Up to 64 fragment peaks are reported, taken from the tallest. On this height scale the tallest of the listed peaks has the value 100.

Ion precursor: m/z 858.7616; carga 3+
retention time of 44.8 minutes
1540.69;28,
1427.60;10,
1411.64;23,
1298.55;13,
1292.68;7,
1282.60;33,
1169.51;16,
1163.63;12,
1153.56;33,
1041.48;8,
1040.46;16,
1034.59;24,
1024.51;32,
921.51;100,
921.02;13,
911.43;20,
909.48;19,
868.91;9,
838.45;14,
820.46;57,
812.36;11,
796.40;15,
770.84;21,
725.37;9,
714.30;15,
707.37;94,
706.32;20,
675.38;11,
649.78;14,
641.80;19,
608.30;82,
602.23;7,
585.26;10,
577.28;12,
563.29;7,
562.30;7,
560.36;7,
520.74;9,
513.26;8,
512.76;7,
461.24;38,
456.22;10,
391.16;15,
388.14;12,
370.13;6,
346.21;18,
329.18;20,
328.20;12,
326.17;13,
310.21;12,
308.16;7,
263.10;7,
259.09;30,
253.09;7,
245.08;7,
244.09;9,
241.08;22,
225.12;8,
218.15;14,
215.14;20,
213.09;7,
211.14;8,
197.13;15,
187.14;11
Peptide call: IPVLHDYADEEEELTLVFDQAK (confidence 0.99)
PTMs: none; Calculated monoisotopic mass: 2573.2537 Da; Mass error: +3.6 ppm; Explained intensity: 80%; Bond coverage: 18 of 21; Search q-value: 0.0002; Neutral mass: 2573.263 Da
Annotation:
| m/z | ion |
|---|---|
| 218.15 | y2 |
| 346.21 | y3 |
| 461.24 | y4 |
| 608.30 | y5 |
| 707.37 | y6 |
| 820.46 | y7 |
| 921.51 | y8 |
| 1034.59 | y9 |
| 1163.63 | y10 |
| 1292.68 | y11 |
| 211.14 | b2 |
| 310.21 | b3 |
| 560.36 | b5 |
| 675.38 | b6 |
| 838.45 | b7 |
| 909.48 | b8 |
| 1024.51 | b9 |
| 512.76 | b9²⁺ |
| 1153.56 | b10 |
| 577.28 | b10²⁺ |
| 1282.60 | b11 |
| 641.80 | b11²⁺ |
| 1411.64 | b12 |
| 706.32 | b12²⁺ |
| 1540.69 | b13 |
| 770.84 | b13²⁺ |
| 328.20 | y3-H2O |
| 329.18 | y3-NH3 |
| 187.14 | int. LT-CO |
| 197.13 | int. PV |
| 215.14 | int. LT |
| 241.08 | int. EE-H2O |
| 244.09 | int. DQ |
| 245.08 | int. DE |
| 253.09 | int. HD |
| 259.09 | int. EE |
| 263.10 | int. FD |
| 370.13 | int. EEE-H2O |
| 388.14 | int. EEE |
| 391.16 | int. FDQ |
| 562.30 | int. PVLHD |
| 725.37 | int. PVLHDY |
| 513.26 | b9²⁺ M+1 |

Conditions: Sample source (organism): Sus scrofa domesticus. Sample conditions: material: decellularized heart extracellular matrix hydrogel. The proteins underwent trypsin digestion. The instrument in this experiment was Q Exactive HF; ions were fragmented by HCD.